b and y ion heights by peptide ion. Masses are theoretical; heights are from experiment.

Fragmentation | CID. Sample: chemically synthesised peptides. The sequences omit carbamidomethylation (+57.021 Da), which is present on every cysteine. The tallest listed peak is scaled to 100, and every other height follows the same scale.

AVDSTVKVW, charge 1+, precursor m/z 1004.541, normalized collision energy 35
432.261; 6.0 = y(3)
474.219; 3.0 = b(5)
531.329; 2.0 = y(4)
573.288; 11.0 = b(6)
701.383; 9.0 = b(7)
719.409; 4.0 = y(6)
800.451; 100.0 = b(8)
834.436; 1.0 = y(7)

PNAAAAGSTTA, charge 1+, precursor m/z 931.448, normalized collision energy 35
283.140; 7.9 = b(3)
354.177; 23.8 = b(4)
425.214; 36.5 = b(5)
436.204; 4.8 = y(5)
496.251; 61.9 = b(6)
507.241; 34.9 = y(6)
553.273; 36.5 = b(7)
578.278; 54.0 = y(7)
640.305; 49.2 = b(8)
649.315; 20.6 = y(8)
720.352; 20.6 = y(9)
741.353; 50.8 = b(9)
834.395; 7.9 = y(10)
842.400; 100.0 = b(10)

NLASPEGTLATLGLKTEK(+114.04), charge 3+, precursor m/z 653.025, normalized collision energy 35
228.134; 16.0 = b(2)
261.156; 3.0 = y(1)
299.171; 10.0 = b(3)
386.203; 7.0 = b(4)
390.198; 1.0 = y(2)
491.246; 2.0 = y(3)
502.293; 1.0 = y(8)++
612.299; 2.0 = b(6)
619.341; 3.0 = y(4)
644.877; 7.0 = y(11)++
673.388; 1.0 = y(12)++
732.425; 3.0 = y(5)
737.909; 2.0 = y(13)++
770.368; 2.0 = b(8)
784.438; 2.0 = b(16)++
786.436; 73.0 = y(14)++
789.446; 9.0 = y(6)
829.952; 45.0 = y(15)++
848.959; 4.0 = b(17)++
865.470; 100.0 = y(16)++
902.531; 2.0 = y(7)
922.012; 2.0 = y(17)++
1003.578; 3.0 = y(8)

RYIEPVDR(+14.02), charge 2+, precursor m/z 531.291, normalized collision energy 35
189.135; 44.0 = y(1)
304.162; 2.0 = y(2)
320.172; 2.0 = b(2)
433.256; 4.0 = b(3)
500.283; 49.0 = y(4)
562.298; 43.0 = b(4)
629.325; 6.0 = y(5)
742.409; 12.0 = y(6)
758.420; 14.0 = b(6)
873.446; 100.0 = b(7)
905.473; 24.0 = y(7)

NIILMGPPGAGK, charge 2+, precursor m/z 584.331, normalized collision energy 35
204.134; 4.0 = y(2)
228.134; 26.0 = b(2)
275.171; 2.0 = y(3)
332.193; 2.0 = y(4)
341.218; 56.0 = b(3)
357.684; 2.0 = y(8)++
429.246; 13.0 = y(5)
454.302; 59.0 = b(4)
470.768; 14.0 = y(10)++
526.298; 100.0 = y(6)
527.310; 21.0 = y(11)++
642.364; 59.0 = b(6)
714.360; 76.0 = y(8)
739.417; 2.0 = b(7)
827.444; 87.0 = y(9)
893.491; 1.0 = b(9)
940.528; 82.0 = y(10)
964.528; 11.0 = b(10)
1021.550; 4.0 = b(11)

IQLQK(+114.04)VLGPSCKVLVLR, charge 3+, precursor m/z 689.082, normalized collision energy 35
242.150; 17.0 = b(2)
288.203; 3.0 = y(2)
300.216; 3.0 = y(5)++
355.234; 7.0 = b(3)
363.219; 2.0 = b(5)++
364.263; 1.0 = y(6)++
387.271; 3.0 = y(3)
412.753; 2.0 = b(6)++
444.278; 3.0 = y(7)++
469.295; 4.0 = b(7)++
483.293; 3.0 = b(4)
487.794; 3.0 = y(8)++
497.806; 2.0 = b(8)++
500.355; 10.0 = y(4)
536.321; 26.0 = y(9)++
546.332; 6.0 = b(9)++
564.832; 42.0 = y(10)++
589.848; 6.0 = b(10)++
599.424; 8.0 = y(5)
621.374; 20.0 = y(11)++
669.864; 16.0 = b(11)++
670.908; 46.0 = y(12)++
725.430; 29.0 = b(5)
727.519; 4.0 = y(6)
733.911; 3.0 = b(12)++
783.445; 3.0 = b(13)++
791.977; 34.0 = y(13)++
824.499; 6.0 = b(6)
839.987; 2.0 = b(14)++
856.006; 20.0 = y(14)++
887.549; 2.0 = y(7)
889.521; 7.0 = b(15)++
912.548; 100.0 = y(15)++
937.583; 15.0 = b(7)
946.064; 4.0 = b(16)++
974.582; 2.0 = y(8)
976.577; 9.0 = y(16)++
994.604; 7.0 = b(8)
1071.634; 4.0 = y(9)
1128.656; 6.0 = y(10)
1241.740; 2.0 = y(11)

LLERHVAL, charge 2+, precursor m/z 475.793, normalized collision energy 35
203.139; 7.0 = y(2)
227.175; 5.0 = b(2)
302.207; 1.0 = y(3)
325.193; 5.0 = b(5)++
356.218; 1.0 = b(3)
362.709; 3.0 = y(6)++
374.727; 42.0 = b(6)++
410.245; 100.0 = b(7)++
419.251; 15.0 = y(7)++
439.266; 2.0 = y(4)
512.319; 2.0 = b(4)
595.367; 5.0 = y(5)
649.378; 14.0 = b(5)
724.410; 14.0 = y(6)
748.446; 15.0 = b(6)
819.484; 2.0 = b(7)
837.494; 1.0 = y(7)

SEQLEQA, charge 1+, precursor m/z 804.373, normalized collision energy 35
345.140; 19.0 = b(3)
347.156; 3.0 = y(3)
458.225; 24.0 = b(4)
460.240; 4.0 = y(4)
587.267; 100.0 = b(5)
588.299; 8.0 = y(5)
715.326; 97.0 = b(6)

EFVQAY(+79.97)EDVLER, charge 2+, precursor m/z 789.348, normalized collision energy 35
277.118; 8.0 = b(2)
304.162; 17.0 = y(2)
376.187; 6.0 = b(3)
417.246; 59.0 = y(3)
502.210; 9.0 = y(7)++
504.245; 10.0 = b(4)
516.314; 17.0 = y(4)
537.729; 6.0 = y(8)++
575.282; 8.0 = b(5)
601.758; 91.0 = y(9)++
631.341; 22.0 = y(5)
651.292; 61.0 = y(10)++
724.826; 34.0 = y(11)++
760.384; 69.0 = y(6)
818.312; 7.0 = b(6)
947.355; 6.0 = b(7)
1003.413; 61.0 = y(7)
1062.382; 7.0 = b(8)
1074.450; 100.0 = y(8)
1161.450; 14.0 = b(9)
1202.509; 10.0 = y(9)
1274.534; 5.0 = b(10)
1301.577; 5.0 = y(10)
1403.577; 10.0 = b(11)
1448.646; 4.0 = y(11)

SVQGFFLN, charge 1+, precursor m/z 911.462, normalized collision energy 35
372.188; 2.2 = b(4)
519.256; 25.0 = b(5)
540.282; 2.2 = y(4)
597.303; 9.8 = y(5)
666.325; 60.9 = b(6)
725.362; 35.9 = y(6)
779.409; 100.0 = b(7)

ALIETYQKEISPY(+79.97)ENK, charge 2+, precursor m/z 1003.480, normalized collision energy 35
390.198; 6.0 = y(3)
427.255; 4.0 = b(4)
528.303; 4.0 = b(5)
530.223; 5.0 = y(8)++
538.785; 2.0 = b(9)++
594.271; 2.0 = y(9)++
595.327; 17.0 = b(10)++
633.228; 8.0 = y(4)
658.300; 3.0 = y(10)++
687.369; 3.0 = b(12)++
691.366; 10.0 = b(6)
730.281; 78.0 = y(5)
739.832; 5.0 = y(11)++
790.356; 21.0 = y(12)++
817.313; 71.0 = y(6)
819.425; 11.0 = b(7)
854.877; 7.0 = y(13)++
873.405; 10.0 = b(14)++
911.419; 14.0 = y(14)++
930.397; 100.0 = y(7)
947.520; 24.0 = b(8)
1059.439; 10.0 = y(8)
1076.562; 18.0 = b(9)
1187.534; 19.0 = y(9)
1189.646; 62.0 = b(10)
1276.678; 58.0 = b(11)
1373.731; 4.0 = b(12)
1478.656; 11.0 = y(11)
1579.704; 10.0 = y(12)
1616.761; 5.0 = b(13)
1708.747; 5.0 = y(13)
1745.803; 8.0 = b(14)
1859.846; 3.0 = b(15)

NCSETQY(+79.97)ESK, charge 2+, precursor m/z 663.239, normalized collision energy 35
234.145; 9.0 = y(2)
275.081; 32.0 = b(2)
362.113; 4.0 = b(3)
363.187; 5.0 = y(3)
418.165; 4.0 = y(6)++
482.687; 1.0 = y(7)++
491.155; 13.0 = b(4)
592.203; 22.0 = b(5)
606.217; 59.0 = y(4)
720.262; 4.0 = b(6)
734.276; 9.0 = y(5)
835.323; 48.0 = y(6)
963.291; 2.0 = b(7)
964.366; 13.0 = y(7)
1051.398; 100.0 = y(8)
1092.334; 13.0 = b(8)
1179.366; 5.0 = b(9)

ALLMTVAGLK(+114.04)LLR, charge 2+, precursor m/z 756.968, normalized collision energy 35
288.203; 12.0 = y(2)
298.213; 9.0 = b(3)
401.287; 20.0 = y(3)
429.253; 4.0 = b(4)
442.787; 1.0 = y(7)++
492.322; 2.0 = y(8)++
530.301; 6.0 = b(5)
542.846; 3.0 = y(9)++
608.366; 19.0 = y(10)++
613.370; 1.0 = b(11)++
629.369; 9.0 = b(6)
643.425; 39.0 = y(4)
664.908; 19.0 = y(11)++
669.913; 2.0 = b(12)++
700.406; 27.0 = b(7)
721.450; 9.0 = y(12)++
813.531; 100.0 = y(6)
870.512; 6.0 = b(9)
884.568; 96.0 = y(7)
983.636; 27.0 = y(8)
1084.684; 29.0 = y(9)
1112.650; 7.0 = b(10)
1215.724; 9.0 = y(10)
1225.734; 8.0 = b(11)
1328.808; 2.0 = y(11)
1338.818; 14.0 = b(12)

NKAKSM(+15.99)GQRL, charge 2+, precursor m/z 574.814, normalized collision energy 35
243.145; 22.7 = b(2)
288.203; 9.1 = y(2)
314.182; 50.0 = b(3)
431.216; 9.1 = b(8)++
442.277; 18.2 = b(4)
453.745; 31.8 = y(8)++
473.283; 40.9 = y(4)
509.267; 59.1 = b(9)++
517.792; 59.1 = y(9)++
529.309; 18.2 = b(5)
620.318; 13.6 = y(5)
676.345; 9.1 = b(6)
707.350; 100.0 = y(6)
733.366; 4.5 = b(7)
835.445; 45.5 = y(7)
906.483; 72.7 = y(8)